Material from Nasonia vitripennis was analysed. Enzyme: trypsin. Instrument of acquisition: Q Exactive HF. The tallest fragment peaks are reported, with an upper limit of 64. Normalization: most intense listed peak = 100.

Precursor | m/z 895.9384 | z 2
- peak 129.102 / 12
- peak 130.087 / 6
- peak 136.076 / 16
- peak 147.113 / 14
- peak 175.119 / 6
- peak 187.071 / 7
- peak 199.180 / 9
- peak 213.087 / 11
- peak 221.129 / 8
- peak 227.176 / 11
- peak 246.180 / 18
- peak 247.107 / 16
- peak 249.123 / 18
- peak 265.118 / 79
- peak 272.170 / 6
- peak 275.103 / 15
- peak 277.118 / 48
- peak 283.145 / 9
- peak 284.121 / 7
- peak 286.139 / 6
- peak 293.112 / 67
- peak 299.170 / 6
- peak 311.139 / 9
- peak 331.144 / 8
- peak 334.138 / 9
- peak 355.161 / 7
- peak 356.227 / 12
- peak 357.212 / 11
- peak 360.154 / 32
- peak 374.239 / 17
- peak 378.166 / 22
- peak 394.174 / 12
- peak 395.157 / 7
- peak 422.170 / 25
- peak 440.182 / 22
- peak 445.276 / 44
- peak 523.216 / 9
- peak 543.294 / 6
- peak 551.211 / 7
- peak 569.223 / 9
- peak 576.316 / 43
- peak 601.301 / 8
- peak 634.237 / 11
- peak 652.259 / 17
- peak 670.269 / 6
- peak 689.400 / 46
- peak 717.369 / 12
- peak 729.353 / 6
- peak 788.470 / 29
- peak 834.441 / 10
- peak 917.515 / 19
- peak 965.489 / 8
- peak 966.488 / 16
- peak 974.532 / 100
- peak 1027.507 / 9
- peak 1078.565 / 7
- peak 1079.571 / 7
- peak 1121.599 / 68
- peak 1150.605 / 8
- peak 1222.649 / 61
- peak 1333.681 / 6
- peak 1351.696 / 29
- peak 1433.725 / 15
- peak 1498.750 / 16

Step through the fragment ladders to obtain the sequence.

A precursor at m/z 895.9384 with charge 2+ means a neutral mass of 1789.862 Da.

The y-ion series, read from the C-terminus, with a start of 19.018 (water plus a proton):
y1 147.113: +128.095 = K
y2 246.180: +99.067 = V
y3 374.239: +128.059 = Q
y4 445.276: +71.037 = A
y5 576.316: +131.040 = M
y6 689.400: +113.084 = L/I
y7 788.470: +99.070 = V
y8 917.515: +129.045 = E
y9 974.532: +57.017 = G
y10 1121.599: +147.067 = F
y11 1222.649: +101.050 = T
y12 1351.696: +129.047 = E
y13 1498.750: +147.054 = F
Last y ion to MH+: 292.12 = a gap that may be E + Y (this step gives no order)

b ions, from the N-terminus, starting at a proton (1.007):
b2 293.112: +292.105 = a gap that may be E + Y (this step gives no order)
b3 440.182: +147.070 = F
b4 569.223: +129.041 = E
b5 670.269: +101.046 = T

These singly charged ions give only part of the sequence: [gap 292.105]FETFGEVLMAQVK. Read L as L or I.

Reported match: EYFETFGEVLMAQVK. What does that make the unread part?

EY weighs 292.106, for the gap of 292.105.
Calculated mass 1789.860 Da; observed 1789.862 Da.

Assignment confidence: 99%
Peak annotations:
129.102,y1-H2O
130.087,y1-NH3
136.076,immonium Y
147.113,y1
187.071,GE internal
221.129,TF-CO internal
246.180,y2
249.123,TF internal
265.118,a2
275.103,b2-H2O
277.118,FE internal
283.145,YF-CO internal
286.139,GEV internal
293.112,b2
299.170,AQV internal
311.139,YF internal
331.144,MAQ internal
334.138,FGE internal
356.227,y3-H2O
357.212,y3-NH3
360.154,FET-H2O internal
374.239,y3
378.166,FET internal
422.170,b3-H2O
440.182,b3
445.276,y4
551.211,b4-H2O
569.223,b4
576.316,y5
652.259,b5-H2O
670.269,b5
689.400,y6
788.470,y7
917.515,y8
974.532,y9
1121.599,y10
1222.649,y11
1333.681,y12-H2O
1351.696,y12
1498.750,y13